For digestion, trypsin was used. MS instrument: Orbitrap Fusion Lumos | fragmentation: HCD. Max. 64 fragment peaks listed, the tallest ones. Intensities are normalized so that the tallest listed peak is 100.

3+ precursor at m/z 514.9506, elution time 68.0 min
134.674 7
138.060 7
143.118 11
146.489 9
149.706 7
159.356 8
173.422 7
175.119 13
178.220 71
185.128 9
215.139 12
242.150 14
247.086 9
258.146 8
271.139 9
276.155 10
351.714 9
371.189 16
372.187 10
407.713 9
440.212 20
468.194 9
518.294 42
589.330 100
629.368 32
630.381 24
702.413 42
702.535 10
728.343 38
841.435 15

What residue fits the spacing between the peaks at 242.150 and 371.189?
The gap is 129.039, which matches glutamate (E), residue mass 129.043.

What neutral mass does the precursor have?
The value is 1541.830 Da, the product of (m/z − 1.00728) and 3.

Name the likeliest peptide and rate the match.
IQELEDLLAK[GG]EK
Match probability: 95%

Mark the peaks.
589.330 -> y4, 518.294 -> y3, 702.413 -> y5, 728.343 -> b6, 371.189 -> b3, 841.435 -> b7, 242.150 -> b2, 372.187 -> internal K[GG]E, 276.155 -> y2, 351.714 -> y5++, 185.128 -> internal LA, 258.146 -> y2-H2O

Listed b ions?
b2, b3, b6 and b7.

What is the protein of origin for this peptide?
Lamin-B1 (LMNB1, P20700), residues 321 to 332.